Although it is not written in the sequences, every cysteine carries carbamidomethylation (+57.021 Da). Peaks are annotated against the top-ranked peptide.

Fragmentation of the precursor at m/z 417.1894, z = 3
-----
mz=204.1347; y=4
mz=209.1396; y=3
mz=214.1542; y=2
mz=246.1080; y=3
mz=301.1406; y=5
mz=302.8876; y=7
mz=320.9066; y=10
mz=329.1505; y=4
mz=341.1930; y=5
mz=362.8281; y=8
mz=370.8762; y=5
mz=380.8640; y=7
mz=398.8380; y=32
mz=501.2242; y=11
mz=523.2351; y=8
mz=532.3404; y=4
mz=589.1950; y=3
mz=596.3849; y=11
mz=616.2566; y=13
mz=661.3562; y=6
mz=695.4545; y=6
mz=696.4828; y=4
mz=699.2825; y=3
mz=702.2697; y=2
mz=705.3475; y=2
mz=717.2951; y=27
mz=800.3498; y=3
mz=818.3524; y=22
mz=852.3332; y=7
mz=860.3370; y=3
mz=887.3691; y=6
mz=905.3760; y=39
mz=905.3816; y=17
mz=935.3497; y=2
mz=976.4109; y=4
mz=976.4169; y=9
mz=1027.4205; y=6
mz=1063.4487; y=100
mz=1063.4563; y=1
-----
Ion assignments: 204.1347 y2 +GK; 341.1930 y3 +H; 501.2242 y4 +C; 616.2566 y5 +D; 717.2951 y6 +T; 818.3524 y7 +T; 905.3760 y8 +S; 976.4169 y9 +A; 1063.4487 y10 +S; 699.2825 y6-H2O; 887.3691 y8-H2O; 246.1080 int SAS
Proposed sequence: SVSASTTDCHGK
Confidence: almost certain, 99%
Elemental formula: C48H80N16O21S
Monoisotopic mass: 1248.5405 Da
Precursor error: +4.7 ppm
Measured neutral mass: 1248.546 Da
Order taken from the database: S1-V2, G11-K12

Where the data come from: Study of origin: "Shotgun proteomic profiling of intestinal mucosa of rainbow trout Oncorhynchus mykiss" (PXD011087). Organism(s): Oncorhynchus mykiss. The sample: material: posterior intestinal mucosa; treatment: Yersinia ruckeri biotype 1 (CSF007-82) bath exposure; time: 3 days post exposure; extract: FASP tryptic digest. The digestion used trypsin. Instrument = TripleTOF 5600.